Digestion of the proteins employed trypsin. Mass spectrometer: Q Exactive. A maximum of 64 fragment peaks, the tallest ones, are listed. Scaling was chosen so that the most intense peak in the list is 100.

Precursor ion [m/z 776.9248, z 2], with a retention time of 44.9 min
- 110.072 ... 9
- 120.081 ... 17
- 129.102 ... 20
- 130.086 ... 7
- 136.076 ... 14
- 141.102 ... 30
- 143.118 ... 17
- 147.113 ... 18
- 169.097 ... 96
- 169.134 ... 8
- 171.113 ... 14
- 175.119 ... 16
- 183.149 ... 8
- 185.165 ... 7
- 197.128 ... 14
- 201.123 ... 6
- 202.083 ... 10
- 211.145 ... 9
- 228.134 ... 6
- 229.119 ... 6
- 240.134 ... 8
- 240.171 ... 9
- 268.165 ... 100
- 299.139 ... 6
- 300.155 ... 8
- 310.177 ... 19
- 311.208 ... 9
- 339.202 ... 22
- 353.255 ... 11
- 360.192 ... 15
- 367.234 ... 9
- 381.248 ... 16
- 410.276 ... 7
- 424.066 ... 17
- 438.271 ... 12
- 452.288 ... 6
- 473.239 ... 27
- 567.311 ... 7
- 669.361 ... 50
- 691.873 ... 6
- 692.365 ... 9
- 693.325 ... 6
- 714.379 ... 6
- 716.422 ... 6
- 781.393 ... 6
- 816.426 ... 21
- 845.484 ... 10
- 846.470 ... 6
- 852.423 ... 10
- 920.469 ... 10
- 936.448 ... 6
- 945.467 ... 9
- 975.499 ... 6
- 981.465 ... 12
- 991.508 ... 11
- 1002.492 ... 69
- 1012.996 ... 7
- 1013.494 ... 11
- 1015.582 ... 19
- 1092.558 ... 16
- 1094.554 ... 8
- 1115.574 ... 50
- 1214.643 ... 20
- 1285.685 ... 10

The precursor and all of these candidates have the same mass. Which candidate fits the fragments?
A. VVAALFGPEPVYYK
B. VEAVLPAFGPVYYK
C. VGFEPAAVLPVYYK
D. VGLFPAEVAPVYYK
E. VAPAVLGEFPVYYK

Pick E, VAPAVLGEFPVYYK. b and y ions matched to peaks: 4 for A, 6 for B, 4 for C, 5 for D and 15 for E.

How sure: firm, 99%
Peak assignments: y(1) at 147.113 | y(2) at 310.177 | y(3) at 473.239 | y(5) at 669.361 | y(6) at 816.426 | y(7) at 945.467 | y(8) at 1002.492 | y(9) at 1115.574 | y(10) at 1214.643 | y(11) at 1285.685 | y(12)++ at 691.873 | b(2) at 171.113 | b(3) at 268.165 | b(4) at 339.202 | b(5) at 438.271 | y(1)-H2O at 129.102 | y(1)-NH3 at 130.086 | a(2) at 143.118 | a(3) at 240.171 | a(4) at 311.208 | a(5) at 410.276 | internal AP-CO at 141.102 | internal AP at 169.097 | internal PV-CO at 169.134 | internal PV at 197.128 | internal APA at 240.134 | internal LGE at 300.155 | internal PVY at 360.192 | internal PAVL at 381.248 | internal PAVLGE at 567.311 | immonium F at 120.081 | immonium Y at 136.076